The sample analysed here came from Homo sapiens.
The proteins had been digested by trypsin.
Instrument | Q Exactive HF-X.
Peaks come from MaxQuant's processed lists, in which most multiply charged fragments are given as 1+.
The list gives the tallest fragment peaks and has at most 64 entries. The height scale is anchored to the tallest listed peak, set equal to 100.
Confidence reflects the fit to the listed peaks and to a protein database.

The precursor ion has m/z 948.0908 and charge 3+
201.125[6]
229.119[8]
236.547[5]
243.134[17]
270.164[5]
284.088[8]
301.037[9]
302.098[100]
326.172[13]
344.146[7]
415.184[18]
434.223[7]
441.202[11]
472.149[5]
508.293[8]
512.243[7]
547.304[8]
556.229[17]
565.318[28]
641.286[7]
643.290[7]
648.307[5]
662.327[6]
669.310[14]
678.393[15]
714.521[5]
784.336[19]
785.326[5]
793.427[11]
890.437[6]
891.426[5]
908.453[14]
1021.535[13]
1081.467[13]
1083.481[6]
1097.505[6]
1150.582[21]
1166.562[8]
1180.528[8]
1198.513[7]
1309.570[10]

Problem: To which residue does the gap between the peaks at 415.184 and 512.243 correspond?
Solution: gap=97.059; residue=proline (P); residue mass=97.053

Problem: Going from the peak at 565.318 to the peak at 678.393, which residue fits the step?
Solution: Here the gap is 113.075, a match for leucine or isoleucine (L/I) with its residue mass of 113.084.

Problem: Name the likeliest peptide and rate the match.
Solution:
1. DGELPVEDDIDLS(+79.97)DVELDDLGK(+4.03)DEL	secure

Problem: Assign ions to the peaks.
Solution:
- 508.29: y4+
- 565.32: y5+
- 678.39: y6+
- 793.43: y7+
- 908.45: y8+
- 1021.54: y9+
- 1150.58: y10+
- 302.10: b3+
- 415.18: b4+
- 512.24: b5+
- 1083.48: b10+
- 1198.51: b11+
- 243.13: y2-H2O+
- 547.30: y5-H2O+
- 890.44: y8-H2O+
- 891.43: y8-NH3+
- 284.09: b3-H2O+
- 201.13: int VE-CO
- 229.12: int VE
- 326.17: int PVE
- 344.15: int VED
- 441.20: int PVED
- 556.23: int PVEDD
- 669.31: int PVEDDI

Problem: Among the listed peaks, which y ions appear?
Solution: y4, y5, y6, y7, y8, y9 and y10.

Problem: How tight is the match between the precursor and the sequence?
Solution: Against the calculated m/z of 948.0912, the error is -0.4 ppm.

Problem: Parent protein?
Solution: Protein disulfide-isomerase A6 (PDIA6, Q15084), residues 416 to 440.